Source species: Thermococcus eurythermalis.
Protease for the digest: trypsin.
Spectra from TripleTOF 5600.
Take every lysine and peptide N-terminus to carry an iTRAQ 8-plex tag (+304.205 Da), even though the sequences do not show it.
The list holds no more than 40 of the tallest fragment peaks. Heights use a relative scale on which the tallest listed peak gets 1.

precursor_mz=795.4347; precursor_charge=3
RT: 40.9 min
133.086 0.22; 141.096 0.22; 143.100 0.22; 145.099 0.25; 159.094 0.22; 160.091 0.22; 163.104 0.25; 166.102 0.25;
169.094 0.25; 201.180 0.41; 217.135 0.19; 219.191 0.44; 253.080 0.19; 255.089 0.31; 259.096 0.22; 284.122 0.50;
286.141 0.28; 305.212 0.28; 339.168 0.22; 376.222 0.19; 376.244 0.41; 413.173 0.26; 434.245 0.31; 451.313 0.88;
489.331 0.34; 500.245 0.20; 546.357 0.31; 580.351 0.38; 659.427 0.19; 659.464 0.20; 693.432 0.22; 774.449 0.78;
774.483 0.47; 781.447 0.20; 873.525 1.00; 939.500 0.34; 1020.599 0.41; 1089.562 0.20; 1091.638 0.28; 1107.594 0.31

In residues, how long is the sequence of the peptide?
17 residues in total.

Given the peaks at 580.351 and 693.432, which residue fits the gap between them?
Taking the difference yields 113.081, in agreement with leucine or isoleucine (L/I), residue mass 113.084.

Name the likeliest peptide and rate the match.
1. AIGIDVFAGEPADMLEK, 0.99

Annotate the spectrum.
- 451.313: y1
- 580.351: y2
- 693.432: y3
- 939.500: y5
- 1107.594: y7
- 376.244: b1
- 489.331: b2
- 546.357: b3
- 659.427: b4
- 774.449: b5
- 873.525: b6
- 1020.599: b7
- 1091.638: b8
- 1089.562: y7-H2O
- 284.122: int(GEP)

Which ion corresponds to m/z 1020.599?
The peak at m/z 1020.599 is assigned to b7, which represents the first 7 residues (AIGIDVF), charge 1+.